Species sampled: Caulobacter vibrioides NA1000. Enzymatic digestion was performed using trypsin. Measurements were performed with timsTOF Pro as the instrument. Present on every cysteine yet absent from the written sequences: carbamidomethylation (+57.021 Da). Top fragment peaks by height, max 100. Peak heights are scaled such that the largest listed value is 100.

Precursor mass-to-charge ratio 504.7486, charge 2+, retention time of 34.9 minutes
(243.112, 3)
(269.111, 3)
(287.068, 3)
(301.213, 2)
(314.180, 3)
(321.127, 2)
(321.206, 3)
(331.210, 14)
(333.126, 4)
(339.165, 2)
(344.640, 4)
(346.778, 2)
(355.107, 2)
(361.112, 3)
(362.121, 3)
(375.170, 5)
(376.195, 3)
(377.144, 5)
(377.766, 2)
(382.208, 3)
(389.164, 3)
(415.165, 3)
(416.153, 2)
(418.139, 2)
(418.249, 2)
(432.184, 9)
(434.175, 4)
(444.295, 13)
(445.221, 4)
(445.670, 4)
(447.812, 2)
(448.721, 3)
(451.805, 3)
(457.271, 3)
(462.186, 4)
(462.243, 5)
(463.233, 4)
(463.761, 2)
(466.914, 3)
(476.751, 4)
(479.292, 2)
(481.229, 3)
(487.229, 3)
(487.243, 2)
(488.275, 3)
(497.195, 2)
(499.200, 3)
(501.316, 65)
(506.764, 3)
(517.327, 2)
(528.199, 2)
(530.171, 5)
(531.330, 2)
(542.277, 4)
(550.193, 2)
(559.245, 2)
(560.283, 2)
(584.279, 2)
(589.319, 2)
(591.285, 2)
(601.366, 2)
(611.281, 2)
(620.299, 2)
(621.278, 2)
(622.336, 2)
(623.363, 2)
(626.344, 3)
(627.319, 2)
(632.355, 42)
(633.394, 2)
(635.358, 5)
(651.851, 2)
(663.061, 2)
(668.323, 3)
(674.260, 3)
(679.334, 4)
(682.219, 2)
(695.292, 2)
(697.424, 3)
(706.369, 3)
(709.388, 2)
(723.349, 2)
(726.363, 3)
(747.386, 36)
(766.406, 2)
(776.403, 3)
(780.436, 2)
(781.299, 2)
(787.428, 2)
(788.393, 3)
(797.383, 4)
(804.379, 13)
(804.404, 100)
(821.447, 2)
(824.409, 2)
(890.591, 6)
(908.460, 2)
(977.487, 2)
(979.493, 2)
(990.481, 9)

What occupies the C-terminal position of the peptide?
Arginine, symbol R.

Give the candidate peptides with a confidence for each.
GFGDMGLGVR (99%)

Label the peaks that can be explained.
314.180 = y3-NH3, 331.210 = y3, 377.144 = b4, 444.295 = y4, 501.316 = y5, 632.355 = y6, 747.386 = y7, 804.404 = y8

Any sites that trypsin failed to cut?
Zero.

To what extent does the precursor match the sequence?
-3.2 ppm, based on a calculated m/z of 504.7502.

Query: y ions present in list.
y3, y4, y5, y6, y7 and y8.

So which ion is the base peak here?
m/z 804.404 is due to y8, that is, the last 8 residues (GDMGLGVR), charge 1+.